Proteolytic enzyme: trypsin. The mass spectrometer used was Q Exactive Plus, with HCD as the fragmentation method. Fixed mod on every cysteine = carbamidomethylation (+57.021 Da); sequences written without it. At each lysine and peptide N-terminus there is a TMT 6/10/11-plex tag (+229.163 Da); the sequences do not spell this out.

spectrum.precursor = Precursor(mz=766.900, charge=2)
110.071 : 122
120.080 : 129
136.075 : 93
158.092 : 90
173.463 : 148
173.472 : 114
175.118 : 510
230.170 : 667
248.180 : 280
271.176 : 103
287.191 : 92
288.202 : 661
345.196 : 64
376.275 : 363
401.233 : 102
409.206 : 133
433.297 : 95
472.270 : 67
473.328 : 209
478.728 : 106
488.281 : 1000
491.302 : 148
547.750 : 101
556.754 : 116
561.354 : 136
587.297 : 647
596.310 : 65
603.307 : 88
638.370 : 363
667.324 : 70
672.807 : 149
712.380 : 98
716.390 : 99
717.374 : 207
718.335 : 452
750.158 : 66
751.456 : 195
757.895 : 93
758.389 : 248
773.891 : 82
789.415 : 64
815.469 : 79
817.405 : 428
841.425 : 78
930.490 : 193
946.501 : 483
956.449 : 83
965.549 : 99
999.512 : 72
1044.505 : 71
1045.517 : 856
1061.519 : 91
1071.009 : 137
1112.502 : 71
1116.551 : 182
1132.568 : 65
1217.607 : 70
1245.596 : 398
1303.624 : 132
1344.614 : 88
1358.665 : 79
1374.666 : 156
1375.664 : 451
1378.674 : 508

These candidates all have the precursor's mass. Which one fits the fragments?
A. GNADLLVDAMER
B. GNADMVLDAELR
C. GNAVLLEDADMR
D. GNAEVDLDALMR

B: GNADMVLDAELR. In terms of matched b and y ions, the counts are 9 for A, 19 for B, 7 for C and 7 for D.

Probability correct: 99%
Peak assignments:
158.092  y1-17
175.118  y1
230.170  tag ion
271.176  y2-17
287.191  b1
288.202  y2
401.233  b2
472.270  b3
488.281  y4
587.297  b4
603.307  y5
716.390  y6
718.335  b5
757.895  precursor-18^2+
758.389  precursor-17^2+
789.415  a6
817.405  b6
930.490  b7
946.501  y8
1044.505  y9-17
1045.517  b8
1061.519  y9
1116.551  b9
1132.568  y10
1217.607  a10
1245.596  b10
1358.665  b11